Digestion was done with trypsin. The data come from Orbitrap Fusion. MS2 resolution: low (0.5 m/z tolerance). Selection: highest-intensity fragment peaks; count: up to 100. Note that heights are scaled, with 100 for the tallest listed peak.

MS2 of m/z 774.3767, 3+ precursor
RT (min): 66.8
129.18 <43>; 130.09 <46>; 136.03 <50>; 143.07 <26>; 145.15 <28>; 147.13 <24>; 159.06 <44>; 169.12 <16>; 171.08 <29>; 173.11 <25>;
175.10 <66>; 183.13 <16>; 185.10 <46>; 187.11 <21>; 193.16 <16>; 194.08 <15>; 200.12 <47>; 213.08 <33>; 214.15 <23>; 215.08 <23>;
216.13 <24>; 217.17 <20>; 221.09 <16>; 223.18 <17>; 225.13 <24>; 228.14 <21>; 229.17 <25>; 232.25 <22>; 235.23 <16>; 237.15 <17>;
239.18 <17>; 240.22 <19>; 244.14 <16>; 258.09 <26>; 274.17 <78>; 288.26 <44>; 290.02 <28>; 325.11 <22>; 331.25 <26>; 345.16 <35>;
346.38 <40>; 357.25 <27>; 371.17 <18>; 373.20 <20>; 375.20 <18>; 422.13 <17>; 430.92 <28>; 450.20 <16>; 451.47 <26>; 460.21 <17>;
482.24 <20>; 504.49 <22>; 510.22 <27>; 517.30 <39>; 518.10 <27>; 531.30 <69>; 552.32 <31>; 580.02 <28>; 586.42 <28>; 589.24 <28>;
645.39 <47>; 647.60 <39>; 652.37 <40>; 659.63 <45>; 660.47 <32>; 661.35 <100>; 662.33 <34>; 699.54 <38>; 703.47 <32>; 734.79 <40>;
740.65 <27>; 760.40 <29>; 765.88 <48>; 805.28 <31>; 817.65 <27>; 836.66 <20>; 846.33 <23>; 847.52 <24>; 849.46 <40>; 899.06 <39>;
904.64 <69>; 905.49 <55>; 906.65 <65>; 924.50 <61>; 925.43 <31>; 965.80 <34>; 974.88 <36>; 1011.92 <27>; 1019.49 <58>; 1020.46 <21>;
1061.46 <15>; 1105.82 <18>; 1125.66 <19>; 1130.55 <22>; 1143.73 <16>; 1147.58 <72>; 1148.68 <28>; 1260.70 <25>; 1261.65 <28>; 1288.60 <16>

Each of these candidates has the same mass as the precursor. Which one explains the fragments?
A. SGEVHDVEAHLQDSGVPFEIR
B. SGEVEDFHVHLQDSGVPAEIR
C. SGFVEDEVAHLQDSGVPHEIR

A
Number of matched b and y ions: 21 for A, 9 for B and 4 for C.

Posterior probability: 99%
Fragment matches:
mz,ion
145.15,b2
175.10,y1
274.17,b3
288.26,y2
331.25,y5++
373.20,b4
482.24,a5
510.22,b5
531.30,b10++
661.35,y5
662.33,y5 13C
699.54,y12++
734.79,y13++
760.40,y6
904.64,y8
906.65,y16++
924.50,b9
925.43,b9 13C
974.88,y17++
1019.49,y9
1020.46,y9 13C
1061.46,b10
1130.55,y10-NH3
1147.58,y10
1148.68,y10 13C
1260.70,y11